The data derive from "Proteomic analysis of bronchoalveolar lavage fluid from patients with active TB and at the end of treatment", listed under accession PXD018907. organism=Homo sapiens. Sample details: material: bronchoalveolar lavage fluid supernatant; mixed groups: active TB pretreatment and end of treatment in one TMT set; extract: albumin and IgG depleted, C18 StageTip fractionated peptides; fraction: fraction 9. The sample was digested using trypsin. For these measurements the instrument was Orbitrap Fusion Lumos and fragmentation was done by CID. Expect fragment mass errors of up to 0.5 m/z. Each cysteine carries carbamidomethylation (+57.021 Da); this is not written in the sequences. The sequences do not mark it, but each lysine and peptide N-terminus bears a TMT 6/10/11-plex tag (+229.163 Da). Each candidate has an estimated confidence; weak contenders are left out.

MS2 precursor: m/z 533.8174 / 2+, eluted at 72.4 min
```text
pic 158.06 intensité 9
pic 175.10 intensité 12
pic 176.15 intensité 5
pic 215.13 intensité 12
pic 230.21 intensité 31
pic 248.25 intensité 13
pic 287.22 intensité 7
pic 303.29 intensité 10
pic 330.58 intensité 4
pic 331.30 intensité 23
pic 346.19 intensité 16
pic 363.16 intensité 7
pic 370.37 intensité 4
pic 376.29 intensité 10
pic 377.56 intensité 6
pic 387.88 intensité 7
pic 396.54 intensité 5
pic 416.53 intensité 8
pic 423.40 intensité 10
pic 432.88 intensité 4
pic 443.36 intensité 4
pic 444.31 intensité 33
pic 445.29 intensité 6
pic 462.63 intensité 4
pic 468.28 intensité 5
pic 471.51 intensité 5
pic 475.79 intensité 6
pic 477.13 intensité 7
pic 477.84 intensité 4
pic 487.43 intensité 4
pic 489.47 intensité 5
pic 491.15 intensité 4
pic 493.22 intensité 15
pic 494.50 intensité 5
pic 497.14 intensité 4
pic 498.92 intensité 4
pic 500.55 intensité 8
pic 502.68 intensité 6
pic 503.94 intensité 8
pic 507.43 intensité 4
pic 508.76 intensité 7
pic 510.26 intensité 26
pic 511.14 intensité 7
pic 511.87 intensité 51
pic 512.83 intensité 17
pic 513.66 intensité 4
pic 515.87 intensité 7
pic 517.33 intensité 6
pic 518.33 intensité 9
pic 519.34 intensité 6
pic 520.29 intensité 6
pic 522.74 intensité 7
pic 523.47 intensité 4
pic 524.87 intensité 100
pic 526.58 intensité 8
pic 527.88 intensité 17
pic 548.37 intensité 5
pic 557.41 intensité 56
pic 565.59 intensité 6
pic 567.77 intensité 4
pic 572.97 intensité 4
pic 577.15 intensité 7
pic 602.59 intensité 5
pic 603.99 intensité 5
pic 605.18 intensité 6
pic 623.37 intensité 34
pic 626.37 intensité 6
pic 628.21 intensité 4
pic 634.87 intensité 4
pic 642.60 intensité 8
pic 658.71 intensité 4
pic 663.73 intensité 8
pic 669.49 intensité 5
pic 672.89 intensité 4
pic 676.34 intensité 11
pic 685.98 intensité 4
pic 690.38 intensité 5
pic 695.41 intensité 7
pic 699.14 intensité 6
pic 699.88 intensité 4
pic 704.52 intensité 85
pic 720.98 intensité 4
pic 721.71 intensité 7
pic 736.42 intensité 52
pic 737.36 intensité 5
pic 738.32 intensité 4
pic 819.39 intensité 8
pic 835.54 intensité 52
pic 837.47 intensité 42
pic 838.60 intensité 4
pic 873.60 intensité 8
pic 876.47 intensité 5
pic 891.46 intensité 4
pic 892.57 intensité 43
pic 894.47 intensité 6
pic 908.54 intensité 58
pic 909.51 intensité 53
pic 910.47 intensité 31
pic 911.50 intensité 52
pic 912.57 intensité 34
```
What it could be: {"TIIFMGR": "99%"}
Mods: only the fixed ones
Chemical formula: C46[13C]4H84N11[15N]O11S
Explained intensity: 43%
Backbone bonds with an ion: 6 of 6
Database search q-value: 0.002
Fragment matches: y1 (175.10), y3 (363.16), y4 (510.26), y5 (623.37), y6 (736.42), b1 (331.30), b2 (444.31), b3 (557.41), b4 (704.52), b5 (835.54), b6 (892.57), y1-NH3 (158.06), y2-NH3 (215.13), y3-NH3 (346.19), y4-NH3 (493.22), a1 (303.29), p-H2O++ (524.87), b2 isotope (445.29), y4 isotope (511.14), y6 isotope (737.36)